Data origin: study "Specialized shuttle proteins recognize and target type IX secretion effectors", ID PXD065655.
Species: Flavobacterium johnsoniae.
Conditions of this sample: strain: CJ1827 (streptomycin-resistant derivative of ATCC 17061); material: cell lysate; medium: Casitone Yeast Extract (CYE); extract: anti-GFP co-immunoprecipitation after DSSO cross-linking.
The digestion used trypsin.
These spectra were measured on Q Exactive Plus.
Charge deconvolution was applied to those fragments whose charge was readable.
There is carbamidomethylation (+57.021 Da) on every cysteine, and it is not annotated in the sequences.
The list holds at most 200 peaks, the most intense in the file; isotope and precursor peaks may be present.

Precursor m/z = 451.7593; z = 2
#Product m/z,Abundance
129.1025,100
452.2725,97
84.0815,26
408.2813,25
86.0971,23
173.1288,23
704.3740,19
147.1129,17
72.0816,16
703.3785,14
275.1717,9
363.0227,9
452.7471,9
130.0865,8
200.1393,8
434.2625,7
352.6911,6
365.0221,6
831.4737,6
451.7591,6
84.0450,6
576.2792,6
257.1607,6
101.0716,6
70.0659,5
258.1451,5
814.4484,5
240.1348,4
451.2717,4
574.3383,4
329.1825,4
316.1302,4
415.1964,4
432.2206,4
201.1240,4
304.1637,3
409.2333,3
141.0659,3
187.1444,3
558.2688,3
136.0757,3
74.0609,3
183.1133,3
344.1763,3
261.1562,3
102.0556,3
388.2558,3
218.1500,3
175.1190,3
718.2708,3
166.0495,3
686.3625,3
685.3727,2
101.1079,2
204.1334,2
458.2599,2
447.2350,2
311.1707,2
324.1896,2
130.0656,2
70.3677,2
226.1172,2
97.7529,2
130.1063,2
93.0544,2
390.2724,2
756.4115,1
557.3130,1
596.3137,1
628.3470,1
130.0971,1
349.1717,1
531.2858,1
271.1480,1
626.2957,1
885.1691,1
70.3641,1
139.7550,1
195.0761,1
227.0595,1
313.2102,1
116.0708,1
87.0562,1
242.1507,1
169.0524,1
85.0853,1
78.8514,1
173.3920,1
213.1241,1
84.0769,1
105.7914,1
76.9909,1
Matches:
1) AKEWIQK 99%
Precursor mass error: +2.1 ppm
Share of listed intensity explained: 45%
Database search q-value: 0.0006
Protein match: Predicted Zn-dependent peptidase (SAMN05444388_101390, A0A1M6R2U3)
Residues: 216-222
Precursor neutral mass: 901.504 Da
Order not shown by the fragments: none
Peak annotations:
| m/z | ion |
|---|---|
| 84.05 | immonium E-H2O |
| 84.08 | immonium K-NH3 |
| 85.09 | immonium K-NH3 13C |
| 86.10 | immonium L/I |
| 101.07 | immonium Q |
| 101.11 | immonium K |
| 102.06 | immonium E |
| 129.10 | y1-H2O |
| 130.09 | y1-NH3 |
| 147.11 | y1 |
| 183.11 | b2-NH3 |
| 200.14 | b2 |
| 257.16 | y2-H2O |
| 258.15 | y2-NH3 |
| 275.17 | y2 |
| 311.17 | b3-H2O |
| 329.18 | b3 |
| 388.26 | y3 |
| 451.76 | precursor++ |
| 557.31 | y4-NH3 |
| 574.34 | y4 |
| 628.35 | b5 |
| 685.37 | y5-H2O |
| 703.38 | y5 |
| 756.41 | b6 |
| 814.45 | y6-NH3 |
| 831.47 | y6 |